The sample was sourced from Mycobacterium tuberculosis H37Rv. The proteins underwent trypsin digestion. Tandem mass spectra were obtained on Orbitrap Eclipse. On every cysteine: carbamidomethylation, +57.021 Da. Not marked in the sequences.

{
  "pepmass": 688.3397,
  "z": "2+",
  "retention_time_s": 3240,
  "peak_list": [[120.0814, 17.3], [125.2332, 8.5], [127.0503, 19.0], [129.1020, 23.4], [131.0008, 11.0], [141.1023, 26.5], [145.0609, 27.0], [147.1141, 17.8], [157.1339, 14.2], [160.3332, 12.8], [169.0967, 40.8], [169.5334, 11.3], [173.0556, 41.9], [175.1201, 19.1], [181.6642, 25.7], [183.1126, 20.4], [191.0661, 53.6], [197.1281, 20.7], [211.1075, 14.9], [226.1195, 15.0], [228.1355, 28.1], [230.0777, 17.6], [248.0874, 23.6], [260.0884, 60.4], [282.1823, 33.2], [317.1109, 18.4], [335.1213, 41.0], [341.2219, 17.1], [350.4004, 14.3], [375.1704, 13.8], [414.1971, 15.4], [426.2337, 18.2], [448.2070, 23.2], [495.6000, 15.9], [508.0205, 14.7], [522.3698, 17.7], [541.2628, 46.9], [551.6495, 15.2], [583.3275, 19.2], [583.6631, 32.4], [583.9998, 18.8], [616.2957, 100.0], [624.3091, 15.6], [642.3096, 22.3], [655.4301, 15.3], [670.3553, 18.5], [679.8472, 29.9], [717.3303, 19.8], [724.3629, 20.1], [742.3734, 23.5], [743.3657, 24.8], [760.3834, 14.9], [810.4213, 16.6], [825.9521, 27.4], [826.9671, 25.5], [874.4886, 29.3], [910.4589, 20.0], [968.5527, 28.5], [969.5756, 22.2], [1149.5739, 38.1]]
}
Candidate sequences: {"LNTTSAATPAISGDG": "very strong"}
Molecular formula: C56H94N16O24; Calculated mass: 1374.6627 Da; Matched intensity: 44%; Bonds covered: 7 of 14; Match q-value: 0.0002; Precursor neutral mass: 1374.665 Da; Residues the ladder does not order: L1-N2, T3-A7, P9-A10, D14-G15
What each peak is:
mz,ion
191.07,y2
248.09,y3
335.12,y4
448.21,y5
616.30,y7
717.33,y8
228.14,b2
760.38,b8
173.06,y2-H2O
230.08,y3-H2O
317.11,y4-H2O
211.11,b2-NH3
642.31,b7-NH3
742.37,b8-H2O
743.37,b8-NH3
910.46,b10-H2O
260.09,internal SGD
282.18,internal PAI
426.23,internal PAISG
541.26,internal PAISGD